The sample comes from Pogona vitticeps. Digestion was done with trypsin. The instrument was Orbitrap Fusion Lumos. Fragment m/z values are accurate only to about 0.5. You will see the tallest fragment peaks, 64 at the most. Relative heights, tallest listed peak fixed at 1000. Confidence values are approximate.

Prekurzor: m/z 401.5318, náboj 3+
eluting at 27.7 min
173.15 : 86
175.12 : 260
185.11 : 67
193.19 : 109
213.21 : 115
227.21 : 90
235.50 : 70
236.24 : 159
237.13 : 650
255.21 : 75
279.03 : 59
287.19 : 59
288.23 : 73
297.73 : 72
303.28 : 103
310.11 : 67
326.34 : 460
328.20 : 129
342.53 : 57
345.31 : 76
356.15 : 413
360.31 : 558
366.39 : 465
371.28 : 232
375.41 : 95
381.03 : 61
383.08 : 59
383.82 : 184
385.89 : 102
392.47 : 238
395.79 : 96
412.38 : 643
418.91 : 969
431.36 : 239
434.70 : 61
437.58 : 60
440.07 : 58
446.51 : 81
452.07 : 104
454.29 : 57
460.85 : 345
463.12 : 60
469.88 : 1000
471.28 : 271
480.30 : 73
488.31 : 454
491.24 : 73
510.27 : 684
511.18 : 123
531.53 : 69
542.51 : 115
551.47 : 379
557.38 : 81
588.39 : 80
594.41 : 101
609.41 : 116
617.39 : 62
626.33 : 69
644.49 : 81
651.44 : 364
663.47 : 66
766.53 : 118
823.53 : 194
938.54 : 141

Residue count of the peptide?
Peptide length = 10 residues.

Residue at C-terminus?
R = arginine.

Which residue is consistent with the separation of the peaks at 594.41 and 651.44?
A gap of 57.03 fits glycine (G), residue mass 57.02.

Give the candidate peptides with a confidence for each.
* TYDGDGYKKR | 99%

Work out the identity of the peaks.
| m/z | ion |
|---|---|
| 469.88 | y8++ |
| 237.13 | a2 |
| 412.38 | y7++ |
| 326.34 | y5++ |
| 551.47 | y9++ |
| 651.44 | y5 |
| 175.12 | y1 |
| 431.36 | y3 |
| 823.53 | y7 |
| 383.82 | y6++ |
| 938.54 | y8 |
| 766.53 | y6 |
| 609.41 | b6 |
| 542.51 | y9-H2O++ |
| 303.28 | y2 |
| 594.41 | y4 |
| 395.79 | prec-H2O+++ |
| 297.73 | y4++ |

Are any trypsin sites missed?
2 missed: after K8 and K9.

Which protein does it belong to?
diphosphoinositol-polyphosphate diphosphatase (NUDT3, A0A6J0TT05), residues 11 to 20.

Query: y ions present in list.
y1, y2, y3, y4, y5, y6, y7, y8 and y9.

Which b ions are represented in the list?
b6.